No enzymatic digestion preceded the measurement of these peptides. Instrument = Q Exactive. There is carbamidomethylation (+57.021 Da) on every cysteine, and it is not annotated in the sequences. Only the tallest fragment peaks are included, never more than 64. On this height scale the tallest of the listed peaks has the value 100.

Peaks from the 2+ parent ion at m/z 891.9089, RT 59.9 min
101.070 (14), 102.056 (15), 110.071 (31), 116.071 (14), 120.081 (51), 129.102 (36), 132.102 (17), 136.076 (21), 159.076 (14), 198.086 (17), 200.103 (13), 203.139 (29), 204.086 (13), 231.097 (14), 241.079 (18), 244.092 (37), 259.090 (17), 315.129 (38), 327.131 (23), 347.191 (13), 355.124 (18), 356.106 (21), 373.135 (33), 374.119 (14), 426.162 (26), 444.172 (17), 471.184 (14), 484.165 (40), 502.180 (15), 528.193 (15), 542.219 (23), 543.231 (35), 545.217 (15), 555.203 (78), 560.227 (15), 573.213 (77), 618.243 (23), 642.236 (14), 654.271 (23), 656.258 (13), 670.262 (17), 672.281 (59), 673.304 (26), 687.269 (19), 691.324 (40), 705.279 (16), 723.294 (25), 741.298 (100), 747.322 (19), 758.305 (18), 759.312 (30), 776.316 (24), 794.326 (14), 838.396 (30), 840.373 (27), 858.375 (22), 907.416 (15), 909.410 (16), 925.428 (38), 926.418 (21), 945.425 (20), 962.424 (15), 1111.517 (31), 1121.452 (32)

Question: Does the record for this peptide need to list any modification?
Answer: Negative.

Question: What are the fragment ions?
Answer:
132.102	y1 +L
203.139	y2 +A
347.191	y4 +GS
691.324	y8
838.396	y9 +F
925.428	y10 +S
1111.517	y12 +SV
259.090	b2 +EE
374.119	b3 +D
502.180	b4 +Q
573.213	b5 +A
672.281	b6 +V
759.312	b7 +S
858.375	b8 +V
945.425	b9 +S
673.304	y8-H2O
907.416	y10-H2O
241.079	b2-H2O
356.106	b3-H2O
484.165	b4-H2O
555.203	b5-H2O
654.271	b6-H2O
741.298	b7-H2O
840.373	b8-H2O
102.056	a1
231.097	a2
545.217	a5
159.076	internal GT
200.103	internal QA
244.092	internal DQ
315.129	internal DQA
355.124	internal EDQ-H2O
373.135	internal EDQ
444.172	internal EDQA
101.070	immonium Q
120.081	immonium F

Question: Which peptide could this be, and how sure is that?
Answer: {"EEDQAVSVSFGGTEGSAL": "confident"}

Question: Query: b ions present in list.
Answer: b2, b3, b4, b5, b6, b7, b8 and b9.